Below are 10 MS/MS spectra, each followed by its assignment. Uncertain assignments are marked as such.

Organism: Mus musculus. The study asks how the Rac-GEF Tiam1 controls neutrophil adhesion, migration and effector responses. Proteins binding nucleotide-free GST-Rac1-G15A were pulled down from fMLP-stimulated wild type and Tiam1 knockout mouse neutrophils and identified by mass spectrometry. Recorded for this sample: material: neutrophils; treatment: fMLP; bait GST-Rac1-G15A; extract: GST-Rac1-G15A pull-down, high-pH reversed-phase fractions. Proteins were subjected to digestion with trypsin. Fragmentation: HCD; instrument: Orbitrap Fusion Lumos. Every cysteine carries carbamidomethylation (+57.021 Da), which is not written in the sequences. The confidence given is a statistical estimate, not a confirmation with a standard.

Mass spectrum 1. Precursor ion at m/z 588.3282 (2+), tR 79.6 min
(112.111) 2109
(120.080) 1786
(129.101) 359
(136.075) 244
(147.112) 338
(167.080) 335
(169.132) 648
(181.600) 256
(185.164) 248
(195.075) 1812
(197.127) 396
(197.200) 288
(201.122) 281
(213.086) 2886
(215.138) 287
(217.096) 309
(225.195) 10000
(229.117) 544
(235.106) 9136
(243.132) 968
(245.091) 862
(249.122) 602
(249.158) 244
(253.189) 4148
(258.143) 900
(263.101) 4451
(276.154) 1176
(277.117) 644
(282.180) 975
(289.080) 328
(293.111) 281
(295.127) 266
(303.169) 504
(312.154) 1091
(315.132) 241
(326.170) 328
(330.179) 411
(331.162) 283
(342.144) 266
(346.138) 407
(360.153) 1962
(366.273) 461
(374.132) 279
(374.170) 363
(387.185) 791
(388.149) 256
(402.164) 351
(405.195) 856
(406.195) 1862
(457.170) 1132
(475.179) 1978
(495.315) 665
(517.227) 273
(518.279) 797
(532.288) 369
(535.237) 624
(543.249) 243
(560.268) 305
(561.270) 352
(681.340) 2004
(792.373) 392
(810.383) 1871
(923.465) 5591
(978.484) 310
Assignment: [+26.0157]-LLLEYLEEK 85%
Mods: an acetaldehyde adduct on the N-terminus | Organism: Schistosoma japonicum
Matched peaks: 112.111 -> a1 | 129.101 -> y1-18 | 136.075 -> imm(Y) | 147.112 -> y1 | 215.138 -> int LE-28 | 225.195 -> a2 | 243.132 -> int LE | 253.189 -> b2 | 258.143 -> y2-18 | 276.154 -> y2 | 293.111 -> int EY | 366.273 -> b3 | 387.185 -> y3-18 | 405.195 -> y3 | 406.195 -> int LEY | 495.315 -> b4 | 518.279 -> y4 | 535.237 -> int EYLE | 681.340 -> y5 | 792.373 -> y6-18 | 810.383 -> y6 | 923.465 -> y7

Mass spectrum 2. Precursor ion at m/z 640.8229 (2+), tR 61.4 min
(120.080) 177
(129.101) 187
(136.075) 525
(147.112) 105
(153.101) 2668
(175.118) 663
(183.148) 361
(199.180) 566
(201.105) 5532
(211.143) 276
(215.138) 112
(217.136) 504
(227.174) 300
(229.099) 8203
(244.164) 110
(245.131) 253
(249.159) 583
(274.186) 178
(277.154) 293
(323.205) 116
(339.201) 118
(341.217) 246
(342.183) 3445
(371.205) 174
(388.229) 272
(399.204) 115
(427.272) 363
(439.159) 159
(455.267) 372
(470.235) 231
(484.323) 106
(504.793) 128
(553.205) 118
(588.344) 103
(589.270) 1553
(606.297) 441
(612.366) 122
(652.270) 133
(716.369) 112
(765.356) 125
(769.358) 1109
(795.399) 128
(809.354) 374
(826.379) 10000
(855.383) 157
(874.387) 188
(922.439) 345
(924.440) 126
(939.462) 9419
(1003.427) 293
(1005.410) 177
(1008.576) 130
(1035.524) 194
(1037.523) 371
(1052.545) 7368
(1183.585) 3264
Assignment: PMILGYW[+31.9898]NVR 90%
Mods: dioxidation on W7 | Chemical formula: C59H89N15O15S | Organism: Mus musculus
Matched peaks: 136.075 -> imm(Y) | 175.118 -> y1 | 199.180 -> int IL-28 | 201.105 -> a2 | 217.136 -> int MI-28 | 227.174 -> int IL | 229.099 -> b2 | 245.131 -> int MI | 274.186 -> y2 | 342.183 -> b3 | 371.205 -> y3-17 | 388.229 -> y3 | 427.272 -> a4 | 439.159 -> int GYW[+31.9898] | 455.267 -> b4 | 470.235 -> y7^2+ | 553.205 -> int GYW[+31.9898]N | 589.270 -> y4-17 | 606.297 -> y4 | 769.358 -> y5 | 809.354 -> y6-17 | 826.379 -> y6 | 922.439 -> y7-17 | 939.462 -> y7 | 1035.524 -> y8-17 | 1052.545 -> y8 | 1183.585 -> y9

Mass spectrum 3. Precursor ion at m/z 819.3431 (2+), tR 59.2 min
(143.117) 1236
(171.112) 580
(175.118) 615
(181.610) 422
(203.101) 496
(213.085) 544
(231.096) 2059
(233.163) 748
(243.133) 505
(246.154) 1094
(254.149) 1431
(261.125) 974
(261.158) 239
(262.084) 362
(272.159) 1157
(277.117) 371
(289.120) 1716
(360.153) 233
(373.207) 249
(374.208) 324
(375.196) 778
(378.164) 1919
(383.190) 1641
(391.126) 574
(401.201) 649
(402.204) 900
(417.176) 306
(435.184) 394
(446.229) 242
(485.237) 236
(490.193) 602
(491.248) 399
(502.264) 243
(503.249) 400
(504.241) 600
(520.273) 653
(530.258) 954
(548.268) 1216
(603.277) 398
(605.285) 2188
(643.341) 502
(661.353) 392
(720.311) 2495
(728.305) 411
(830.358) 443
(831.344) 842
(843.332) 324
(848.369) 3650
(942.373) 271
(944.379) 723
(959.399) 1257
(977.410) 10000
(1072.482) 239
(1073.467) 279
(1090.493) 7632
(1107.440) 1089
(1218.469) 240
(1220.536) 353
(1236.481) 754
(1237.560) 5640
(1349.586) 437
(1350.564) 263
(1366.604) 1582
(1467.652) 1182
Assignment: [+27.9949]-M[+15.9949]LLEYTDSSYDEK 40%
Matched peaks: 261.125 -> a2 | 289.120 -> b2 | 374.208 -> a3 | 402.204 -> b3 | 728.305 -> y6 | 843.332 -> y7 | 944.379 -> y8 | 1107.440 -> y9 | 1218.469 -> y10-18 | 1236.481 -> y10

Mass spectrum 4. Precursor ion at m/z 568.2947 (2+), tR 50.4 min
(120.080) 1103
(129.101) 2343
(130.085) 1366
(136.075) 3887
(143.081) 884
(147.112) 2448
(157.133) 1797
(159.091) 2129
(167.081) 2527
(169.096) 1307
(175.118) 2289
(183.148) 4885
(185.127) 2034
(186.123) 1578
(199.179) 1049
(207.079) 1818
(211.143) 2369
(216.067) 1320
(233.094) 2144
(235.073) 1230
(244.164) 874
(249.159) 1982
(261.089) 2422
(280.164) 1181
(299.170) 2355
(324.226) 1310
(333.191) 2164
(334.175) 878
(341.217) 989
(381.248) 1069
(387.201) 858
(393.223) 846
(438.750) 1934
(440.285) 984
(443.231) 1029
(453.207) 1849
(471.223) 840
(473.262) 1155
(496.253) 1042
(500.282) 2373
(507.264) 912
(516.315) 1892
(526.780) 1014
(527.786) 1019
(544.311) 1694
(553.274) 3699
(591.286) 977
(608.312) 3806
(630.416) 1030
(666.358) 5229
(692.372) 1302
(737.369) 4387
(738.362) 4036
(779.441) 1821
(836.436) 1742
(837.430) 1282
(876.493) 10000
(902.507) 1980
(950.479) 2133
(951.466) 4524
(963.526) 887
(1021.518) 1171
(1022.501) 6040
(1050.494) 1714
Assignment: no reliable match

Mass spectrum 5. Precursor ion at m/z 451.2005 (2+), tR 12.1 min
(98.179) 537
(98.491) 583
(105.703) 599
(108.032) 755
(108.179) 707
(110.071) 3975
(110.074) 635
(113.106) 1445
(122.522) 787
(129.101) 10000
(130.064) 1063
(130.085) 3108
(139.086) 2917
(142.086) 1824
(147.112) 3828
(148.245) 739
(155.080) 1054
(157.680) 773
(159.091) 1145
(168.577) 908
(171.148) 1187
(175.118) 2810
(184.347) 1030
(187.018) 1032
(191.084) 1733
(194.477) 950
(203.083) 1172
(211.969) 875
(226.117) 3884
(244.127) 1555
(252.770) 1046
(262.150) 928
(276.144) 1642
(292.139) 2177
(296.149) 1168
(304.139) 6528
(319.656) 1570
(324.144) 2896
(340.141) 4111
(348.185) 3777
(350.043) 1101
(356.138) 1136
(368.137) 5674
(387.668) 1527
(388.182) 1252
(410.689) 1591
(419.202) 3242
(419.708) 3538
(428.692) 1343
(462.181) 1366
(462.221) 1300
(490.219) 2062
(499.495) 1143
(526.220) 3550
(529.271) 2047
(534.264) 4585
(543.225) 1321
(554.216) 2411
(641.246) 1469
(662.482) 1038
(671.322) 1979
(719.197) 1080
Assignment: [+27.9949]-MAHWSNK 80%
Matched peaks: 110.071 -> imm(H) | 129.101 -> y1-18 | 130.085 -> y1-17 | 147.112 -> y1 | 159.091 -> imm(W) | 203.083 -> a2 | 244.127 -> y2-17 | 340.141 -> a3 | 348.185 -> y3 | 368.137 -> b3 | 526.220 -> a4 | 534.264 -> y4 | 554.216 -> b4 | 641.246 -> b5 | 671.322 -> y5

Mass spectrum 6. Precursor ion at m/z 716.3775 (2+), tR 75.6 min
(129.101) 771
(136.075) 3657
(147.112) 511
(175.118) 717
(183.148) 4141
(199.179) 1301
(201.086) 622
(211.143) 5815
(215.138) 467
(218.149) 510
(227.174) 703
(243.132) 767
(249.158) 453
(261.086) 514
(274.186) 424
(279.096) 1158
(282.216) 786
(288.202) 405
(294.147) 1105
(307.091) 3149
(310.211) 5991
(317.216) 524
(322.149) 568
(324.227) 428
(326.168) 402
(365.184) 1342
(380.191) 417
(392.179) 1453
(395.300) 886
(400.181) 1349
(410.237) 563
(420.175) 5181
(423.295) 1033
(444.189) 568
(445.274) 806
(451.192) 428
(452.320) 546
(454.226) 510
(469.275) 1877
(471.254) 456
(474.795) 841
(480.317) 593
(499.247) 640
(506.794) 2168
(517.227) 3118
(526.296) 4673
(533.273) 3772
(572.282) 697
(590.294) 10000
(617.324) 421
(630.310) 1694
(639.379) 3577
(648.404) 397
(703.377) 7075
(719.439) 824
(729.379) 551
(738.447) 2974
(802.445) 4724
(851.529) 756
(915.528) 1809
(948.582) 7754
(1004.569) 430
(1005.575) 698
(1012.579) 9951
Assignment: [+27.9949]-DYLPLVLGPAAM[+15.9949]K 85%
Mods: formylation on the N-terminus and oxidation on M12 | Chemical formula: C66H106N14O19S | Organism: Mus musculus
Matched peaks: 129.101 -> y1-18 | 136.075 -> imm(Y) | 147.112 -> y1 | 183.148 -> int LP-28 | 211.143 -> int LP | 279.096 -> a2 | 294.147 -> y2 | 307.091 -> b2 | 310.211 -> int PLV | 324.227 -> int LPL | 365.184 -> y3 | 392.179 -> a3 | 420.175 -> b3 | 423.295 -> int LPLV | 469.275 -> y5-64 | 474.795 -> y10-64^2+ | 480.317 -> int PLVLG | 506.794 -> y10^2+ | 517.227 -> b4 | 526.296 -> y6-64 | 533.273 -> y5 | 590.294 -> y6 | 630.310 -> b5 | 639.379 -> y7-64 | 703.377 -> y7 | 729.379 -> b6 | 738.447 -> y8-64 | 802.445 -> y8 | 851.529 -> y9-64 | 915.528 -> y9 | 948.582 -> y10-64 | 1012.579 -> y10

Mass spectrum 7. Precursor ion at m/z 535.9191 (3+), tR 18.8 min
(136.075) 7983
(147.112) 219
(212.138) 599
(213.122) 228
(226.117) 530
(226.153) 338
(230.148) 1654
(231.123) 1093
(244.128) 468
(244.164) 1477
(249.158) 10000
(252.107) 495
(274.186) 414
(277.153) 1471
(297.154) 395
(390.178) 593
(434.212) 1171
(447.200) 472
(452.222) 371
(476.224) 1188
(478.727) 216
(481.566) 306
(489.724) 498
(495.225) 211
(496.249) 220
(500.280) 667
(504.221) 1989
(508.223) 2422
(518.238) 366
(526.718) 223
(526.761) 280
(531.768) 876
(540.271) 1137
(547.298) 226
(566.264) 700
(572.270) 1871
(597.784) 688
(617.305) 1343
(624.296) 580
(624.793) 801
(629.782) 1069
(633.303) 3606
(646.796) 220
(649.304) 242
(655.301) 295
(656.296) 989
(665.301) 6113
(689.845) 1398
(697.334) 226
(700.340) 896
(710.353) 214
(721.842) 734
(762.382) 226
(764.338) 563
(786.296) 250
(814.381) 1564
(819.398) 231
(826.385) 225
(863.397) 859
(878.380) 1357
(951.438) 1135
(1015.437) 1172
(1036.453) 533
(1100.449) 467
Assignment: YIADKHNM[+15.9949]VGGCPK 75%
Matched peaks: 136.075 -> imm(Y) | 147.112 -> y1 | 226.153 -> y2-18 | 244.128 -> int DK | 244.164 -> y2 | 249.158 -> a2 | 252.107 -> int HN | 277.153 -> b2 | 452.222 -> int ADKH | 476.224 -> y9-64^2+ | 481.566 -> y13^3+ | 495.225 -> b8^2+ | 508.223 -> y9^2+ | 518.238 -> y5 | 540.271 -> y10-64^2+ | 572.270 -> y10^2+ | 597.784 -> y11-64^2+ | 617.305 -> y6 | 629.782 -> y11^2+ | 633.303 -> y12-64^2+ | 656.296 -> y12-18^2+ | 665.301 -> y12^2+ | 689.845 -> y13-64^2+ | 700.340 -> y7-64 | 710.353 -> b6-18 | 721.842 -> y13^2+ | 764.338 -> y7 | 814.381 -> y8-64 | 878.380 -> y8 | 951.438 -> y9-64 | 1015.437 -> y9

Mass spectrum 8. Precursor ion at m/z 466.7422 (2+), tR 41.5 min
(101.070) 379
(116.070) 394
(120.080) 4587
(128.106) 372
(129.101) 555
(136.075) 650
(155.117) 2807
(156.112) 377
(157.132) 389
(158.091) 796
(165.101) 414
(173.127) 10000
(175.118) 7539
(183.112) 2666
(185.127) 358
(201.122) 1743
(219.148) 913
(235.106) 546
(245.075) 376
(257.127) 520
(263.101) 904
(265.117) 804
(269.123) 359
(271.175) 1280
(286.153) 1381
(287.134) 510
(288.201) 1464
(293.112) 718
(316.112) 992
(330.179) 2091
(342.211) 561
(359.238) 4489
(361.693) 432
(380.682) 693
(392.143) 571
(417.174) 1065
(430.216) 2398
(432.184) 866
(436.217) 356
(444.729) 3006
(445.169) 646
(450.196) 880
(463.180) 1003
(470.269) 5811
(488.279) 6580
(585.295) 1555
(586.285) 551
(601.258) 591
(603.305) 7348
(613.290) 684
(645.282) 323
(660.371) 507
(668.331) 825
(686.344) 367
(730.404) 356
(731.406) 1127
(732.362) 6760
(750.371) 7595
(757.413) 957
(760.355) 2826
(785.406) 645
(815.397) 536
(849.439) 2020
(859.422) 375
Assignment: unassigned

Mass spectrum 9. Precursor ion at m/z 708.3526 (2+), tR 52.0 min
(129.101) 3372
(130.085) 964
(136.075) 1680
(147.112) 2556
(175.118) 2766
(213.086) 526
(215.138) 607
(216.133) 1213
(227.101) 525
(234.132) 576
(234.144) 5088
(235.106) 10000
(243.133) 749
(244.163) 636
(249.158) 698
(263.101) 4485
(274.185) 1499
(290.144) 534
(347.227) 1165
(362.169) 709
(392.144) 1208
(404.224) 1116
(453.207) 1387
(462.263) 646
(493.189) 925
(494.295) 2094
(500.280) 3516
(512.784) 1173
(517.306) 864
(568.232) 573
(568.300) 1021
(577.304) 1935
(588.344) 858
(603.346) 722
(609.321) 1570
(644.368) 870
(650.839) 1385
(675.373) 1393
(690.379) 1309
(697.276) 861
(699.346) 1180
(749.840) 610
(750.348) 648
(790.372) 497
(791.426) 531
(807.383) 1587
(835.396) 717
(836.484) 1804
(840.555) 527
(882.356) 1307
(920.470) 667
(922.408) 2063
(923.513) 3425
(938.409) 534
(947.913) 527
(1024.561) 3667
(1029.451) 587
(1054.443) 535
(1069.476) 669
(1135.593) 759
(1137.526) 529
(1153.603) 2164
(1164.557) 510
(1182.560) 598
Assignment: DFETSKVDFLSK 75%
Matched peaks: 129.101 -> y1-18 | 130.085 -> y1-17 | 147.112 -> y1 | 216.133 -> y2-18 | 234.144 -> y2 | 235.106 -> a2 | 263.101 -> b2 | 347.227 -> y3 | 362.169 -> int VDF | 392.144 -> b3 | 462.263 -> y8^2+ | 493.189 -> b4 | 494.295 -> y4 | 512.784 -> y9^2+ | 568.300 -> y10-18^2+ | 577.304 -> y10^2+ | 609.321 -> y5 | 650.839 -> y11^2+ | 690.379 -> y6-18 | 699.346 -> prec-18^2+ | 807.383 -> b7 | 836.484 -> y7 | 922.408 -> b8 | 923.513 -> y8 | 1024.561 -> y9 | 1069.476 -> b9 | 1135.593 -> y10-18 | 1153.603 -> y10 | 1164.557 -> b10-18 | 1182.560 -> b10

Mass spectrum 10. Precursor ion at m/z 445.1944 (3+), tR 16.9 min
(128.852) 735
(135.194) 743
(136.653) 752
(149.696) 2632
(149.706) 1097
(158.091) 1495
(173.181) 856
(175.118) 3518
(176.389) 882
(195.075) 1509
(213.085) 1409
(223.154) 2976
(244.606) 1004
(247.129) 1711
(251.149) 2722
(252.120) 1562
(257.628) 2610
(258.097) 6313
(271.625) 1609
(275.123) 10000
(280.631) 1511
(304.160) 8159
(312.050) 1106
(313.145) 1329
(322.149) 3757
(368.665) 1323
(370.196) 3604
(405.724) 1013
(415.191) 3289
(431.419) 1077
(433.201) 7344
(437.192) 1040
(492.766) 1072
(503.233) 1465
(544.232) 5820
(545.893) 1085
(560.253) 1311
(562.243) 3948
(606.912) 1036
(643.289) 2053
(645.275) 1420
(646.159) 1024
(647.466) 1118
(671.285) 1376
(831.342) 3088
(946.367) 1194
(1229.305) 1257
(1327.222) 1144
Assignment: HHLDGET[-18.0106]EEER 75%; else HHLDGE[-18.0106]TEEER 5%; else HHLDGETE[-18.0106]EER 5%
The fragments leave the site open.
Organism: Mus musculus
Matched peaks for the leading candidate: 158.091 -> y1-17 | 175.118 -> y1 | 195.075 -> int ET[-18.0106]-18 | 213.085 -> int ET[-18.0106] | 223.154 -> int HL-28 | 247.129 -> a2 | 251.149 -> int HL | 252.120 -> b4^2+ | 271.625 -> b5-18^2+ | 275.123 -> b2 | 280.631 -> b5^2+ | 304.160 -> y2 | 370.196 -> b3-18 | 415.191 -> y3-18 | 433.201 -> y3 | 503.233 -> b4 | 544.232 -> y4-18 | 560.253 -> b5 | 562.243 -> y4 | 645.275 -> y5 | 671.285 -> b6-18 | 831.342 -> y7 | 946.367 -> y8